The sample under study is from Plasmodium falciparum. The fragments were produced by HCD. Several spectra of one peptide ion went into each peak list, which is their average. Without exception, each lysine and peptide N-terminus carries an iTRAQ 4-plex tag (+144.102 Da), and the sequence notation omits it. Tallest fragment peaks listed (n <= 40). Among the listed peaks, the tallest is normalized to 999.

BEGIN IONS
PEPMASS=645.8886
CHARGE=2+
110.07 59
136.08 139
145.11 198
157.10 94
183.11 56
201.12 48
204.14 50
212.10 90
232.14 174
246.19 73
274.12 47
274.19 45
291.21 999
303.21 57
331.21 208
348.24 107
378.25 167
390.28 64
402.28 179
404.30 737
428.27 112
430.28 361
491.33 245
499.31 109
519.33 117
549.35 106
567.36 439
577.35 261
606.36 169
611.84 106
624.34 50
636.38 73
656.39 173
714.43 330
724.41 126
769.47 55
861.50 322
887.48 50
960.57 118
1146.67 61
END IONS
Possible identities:
1) SVVFFYIK - 99%
PTMs: only the fixed ones | Calculated monoisotopic mass: 1289.7627 Da | Matched intensity: 70% | Bonds covered: 7 of 7
Peaks accounted for:
136.08 imm. Y
145.11 whole tag
204.14 a1
232.14 b1
274.19 y1-NH3
291.21 y1
303.21 a2
331.21 b2
402.28 a3
404.30 y2
430.28 b3
549.35 y3-H2O
567.36 y3
577.35 b4
714.43 y4
724.41 b5
861.50 y5
887.48 b6
960.57 y6